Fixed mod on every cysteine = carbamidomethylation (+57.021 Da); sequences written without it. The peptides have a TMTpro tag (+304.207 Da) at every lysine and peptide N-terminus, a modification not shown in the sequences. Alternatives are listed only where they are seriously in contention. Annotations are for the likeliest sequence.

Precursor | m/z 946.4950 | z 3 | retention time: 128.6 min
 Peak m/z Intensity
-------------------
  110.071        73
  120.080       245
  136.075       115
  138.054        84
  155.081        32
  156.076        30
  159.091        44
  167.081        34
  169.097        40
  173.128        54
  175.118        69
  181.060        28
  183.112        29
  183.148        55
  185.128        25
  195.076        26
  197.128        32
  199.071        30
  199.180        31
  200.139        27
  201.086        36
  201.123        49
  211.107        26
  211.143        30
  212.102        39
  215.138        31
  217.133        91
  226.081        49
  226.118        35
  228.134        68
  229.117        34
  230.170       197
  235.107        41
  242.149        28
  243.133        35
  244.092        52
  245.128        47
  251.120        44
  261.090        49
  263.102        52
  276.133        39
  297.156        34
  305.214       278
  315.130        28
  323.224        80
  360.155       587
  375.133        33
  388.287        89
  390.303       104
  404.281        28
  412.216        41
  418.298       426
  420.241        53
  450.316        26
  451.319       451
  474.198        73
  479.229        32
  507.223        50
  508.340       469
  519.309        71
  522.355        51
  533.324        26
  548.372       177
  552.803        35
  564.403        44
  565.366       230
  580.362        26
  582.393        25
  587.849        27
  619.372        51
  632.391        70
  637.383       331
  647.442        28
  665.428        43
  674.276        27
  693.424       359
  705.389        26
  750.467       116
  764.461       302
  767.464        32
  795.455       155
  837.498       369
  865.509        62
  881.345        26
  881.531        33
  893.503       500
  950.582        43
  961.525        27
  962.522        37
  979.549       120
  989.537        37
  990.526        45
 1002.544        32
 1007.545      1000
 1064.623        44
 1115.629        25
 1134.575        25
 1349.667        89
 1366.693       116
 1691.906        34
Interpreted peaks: 1007.545 is b6, 360.155 is internal PFD, 893.503 is b5, 508.340 is y2, 451.319 is y1, 418.298 is b1, 837.498 is y5, 693.424 is b3, 637.383 is y3, 764.461 is b4, 305.214 is cleaved tag, 120.080 is F immonium, 565.366 is b2, 979.549 is a6, 1366.693 is b9, 750.467 is y4, 390.303 is a1, 217.133 is internal PF-CO, 1349.667 is b9-NH3, 474.198 is internal NPFD, 228.134 is internal NI, 865.509 is a5, 173.128 is internal IS-CO, 263.102 is internal FD, 244.092 is internal EN, 619.372 is y3-H2O, 507.223 is internal PFDF, 226.081 is internal EN-H2O, 261.090 is internal ME, 201.123 is internal IS, 245.128 is internal PF, 990.526 is b6-NH3, 1064.623 is y7, 665.428 is a3, 950.582 is y6, 235.107 is internal FD-CO, 212.102 is internal NP, 276.133 is internal FQ, 989.537 is b6-H2O, 201.086 is internal AE, 243.133 is internal LE, 375.133 is internal MEN, 215.138 is internal LE-CO, 183.112 is internal IS-H2O, 315.130 is internal AEN, 200.139 is internal NI-CO
ID: IFQAENPFDFMENISLEGK (99%)
PTMs: only the fixed ones
Calculated monoisotopic mass: 2836.4603 Da
Explained intensity: 74%
Bonds covered: 14 of 18
Protein: Ribonucleoside-diphosphate reductase subunit M2 B (Rrm2b, Q6PEE3)
Neutral mass: 2836.463 Da

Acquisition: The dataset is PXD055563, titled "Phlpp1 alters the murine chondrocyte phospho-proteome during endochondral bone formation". The origin of the sample is Mus musculus. Digestion was done with trypsin. Acquired on Orbitrap Fusion Lumos.